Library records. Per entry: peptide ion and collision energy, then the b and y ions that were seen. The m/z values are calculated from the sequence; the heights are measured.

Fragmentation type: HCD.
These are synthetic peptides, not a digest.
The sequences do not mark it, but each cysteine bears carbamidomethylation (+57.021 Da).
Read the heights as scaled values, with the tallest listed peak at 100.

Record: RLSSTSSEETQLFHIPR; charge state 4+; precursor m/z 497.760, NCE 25
175.119	4	y1
270.192	3	b2
272.172	28	y2
335.195	4	y5²⁺
337.863	4	y8³⁺
357.224	7	b3
385.256	14	y3
391.737	4	y6²⁺
444.257	27	b4
452.902	13	y11³⁺
455.767	12	y7²⁺
506.290	47	y8²⁺
522.315	17	y4
545.304	45	b5
570.812	99	y9²⁺
632.336	51	b6
635.333	73	y10²⁺
669.383	20	y5
678.849	100	y11²⁺
719.368	14	b7
722.365	44	y12²⁺
782.467	6	y6

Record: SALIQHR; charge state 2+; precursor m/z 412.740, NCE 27
159.076	32	b2
175.119	32	y1
272.160	39	b3
277.164	11	y4²⁺
312.178	15	y2
333.706	60	y5²⁺
369.224	13	y6²⁺
440.236	76	y3
553.320	100	y4
666.405	57	y5

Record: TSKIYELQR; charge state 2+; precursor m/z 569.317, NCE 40
175.119	22	y1
189.087	7	b2
303.178	6	y2
317.182	9	b3
416.262	22	y3
430.266	15	b4
475.277	7	y7²⁺
518.793	2	y8²⁺
545.304	20	y4
593.329	1	b5
708.367	100	y5
722.372	1	b6
821.452	65	y6
949.547	11	y7
1036.579	2	y8

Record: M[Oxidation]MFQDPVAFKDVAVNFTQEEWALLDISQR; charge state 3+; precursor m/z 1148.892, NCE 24
175.119	17	y1
279.083	24	b2
303.178	17	y2
390.210	73	y3
426.152	19	b3
503.294	32	y4
554.210	15	b4
618.321	100	y5
669.237	38	b5
713.331	8	b12²⁺
731.405	79	y6
744.378	7	y12²⁺
748.849	11	b13²⁺
798.383	11	b14²⁺
844.489	71	y7
855.405	11	b15²⁺
865.358	15	b7
868.436	4	y14²⁺
915.526	75	y8
925.458	10	y15²⁺
928.939	27	b16²⁺
936.395	13	b8
974.992	5	y16²⁺
979.463	12	b17²⁺
1010.510	5	y17²⁺
1043.492	16	b18²⁺
1083.464	13	b9
1101.605	59	y9
1108.014	29	b19²⁺
1117.558	8	y19²⁺
1172.535	36	b20²⁺
1181.605	10	y20²⁺
1230.648	40	y10
1255.140	5	y21²⁺
1265.574	24	b21²⁺
1290.658	9	y22²⁺
1301.093	26	b22²⁺
1357.635	23	b23²⁺
1359.690	30	y11
1388.719	30	y24²⁺
1414.177	9	b24²⁺
1425.654	13	b12
1446.232	12	y25²⁺
1471.691	14	b25²⁺
1487.749	20	y12
1496.691	10	b13
1510.262	7	y26²⁺
1583.796	9	y27²⁺
1588.797	20	y13
1595.760	13	b14

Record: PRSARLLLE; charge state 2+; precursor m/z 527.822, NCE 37
148.060	37	y1
254.161	31	b2
261.145	47	y2
284.669	42	b5²⁺
341.211	14	b6²⁺
374.229	2	y3
397.753	40	b7²⁺
412.230	4	b4
454.295	39	b8²⁺
479.296	28	y8²⁺
487.313	2	y4
568.331	3	b5
643.414	3	y5
681.415	2	b6
714.451	14	y6
794.500	4	b7
801.483	100	y7

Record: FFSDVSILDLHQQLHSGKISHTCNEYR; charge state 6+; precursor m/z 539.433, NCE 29
175.119	10	y1
295.144	63	b2
338.182	47	y2
371.153	9	y5²⁺
382.176	15	b3
421.677	16	y6²⁺
467.225	4	y3
484.561	6	y12³⁺
490.206	8	y7²⁺
497.203	100	b4
530.248	15	y13³⁺
533.722	6	y8²⁺
567.942	4	y14³⁺
581.268	14	y4
590.264	9	y9²⁺
594.305	2	b15³⁺
596.271	31	b5
642.323	3	b17³⁺
653.315	22	y16³⁺
654.312	8	y10²⁺
682.822	12	y11²⁺
683.304	24	b6
699.001	47	y17³⁺
726.338	30	y12²⁺
736.696	21	y18³⁺
741.298	10	y5
775.038	53	y19³⁺
794.868	11	y13²⁺
796.388	3	b7
812.733	48	y20³⁺
842.346	17	y6
851.410	6	y14²⁺
879.438	3	y22³⁺
915.439	3	y15²⁺
1066.437	6	y8
1179.521	2	y9